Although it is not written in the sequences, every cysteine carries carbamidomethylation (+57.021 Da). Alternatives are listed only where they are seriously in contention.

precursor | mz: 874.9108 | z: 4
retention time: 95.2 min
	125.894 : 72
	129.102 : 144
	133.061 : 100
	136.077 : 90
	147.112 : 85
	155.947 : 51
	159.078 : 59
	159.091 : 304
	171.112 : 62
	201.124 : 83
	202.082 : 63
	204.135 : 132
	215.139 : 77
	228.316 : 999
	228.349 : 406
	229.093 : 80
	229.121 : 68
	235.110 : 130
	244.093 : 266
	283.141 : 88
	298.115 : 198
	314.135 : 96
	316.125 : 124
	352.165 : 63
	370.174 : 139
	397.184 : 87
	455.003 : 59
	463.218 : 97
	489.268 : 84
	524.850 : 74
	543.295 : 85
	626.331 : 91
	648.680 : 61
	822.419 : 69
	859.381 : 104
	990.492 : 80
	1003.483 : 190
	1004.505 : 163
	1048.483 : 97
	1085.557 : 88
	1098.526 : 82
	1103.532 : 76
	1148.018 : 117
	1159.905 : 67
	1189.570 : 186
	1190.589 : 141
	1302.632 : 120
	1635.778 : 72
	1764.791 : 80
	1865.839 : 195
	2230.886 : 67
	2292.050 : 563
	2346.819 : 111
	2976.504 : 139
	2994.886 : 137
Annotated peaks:
147.112 y1 +K
204.135 y2 +G
489.268 y5 +DGL
626.331 y6 +H
1003.483 y9 +EFT
1189.570 y10 +W
1764.791 y15
1865.839 y16 +T
2292.050 y20
229.093 b3 +GGN
316.125 b4 +S
990.492 b10
1302.632 b13 +TNP
129.102 y1-H2O
298.115 b4-H2O
397.184 b5-H2O
314.135 internal PTD
463.218 internal YALD
136.077 immonium Y
159.091 immonium W
Rank 1: GGNSVYALDLTNPTDLTESDMLWEFTHDGLGK
Est. probability: 0.90
Modifications: none
Molecular formula: C153H230N38O54S
Monoisotopic mass: 3495.6140 Da
Explained intensity: 40%
Bond coverage: 13 of 31
Protein match: PilC2 (pilC2, B6SE68)
Protein's organism: Kingella kingae
Neutral mass: 3495.614 Da
Residues the ladder does not order: G1-N3, V5-L10, T11-N12, T14-L16, E18-L22, E24-T26, D28-L30

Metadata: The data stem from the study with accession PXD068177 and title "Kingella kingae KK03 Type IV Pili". This sample is of Kingella kingae PYKK081 origin. Proteins were proteolysed with trypsin. Spectra from Orbitrap Exploris 480.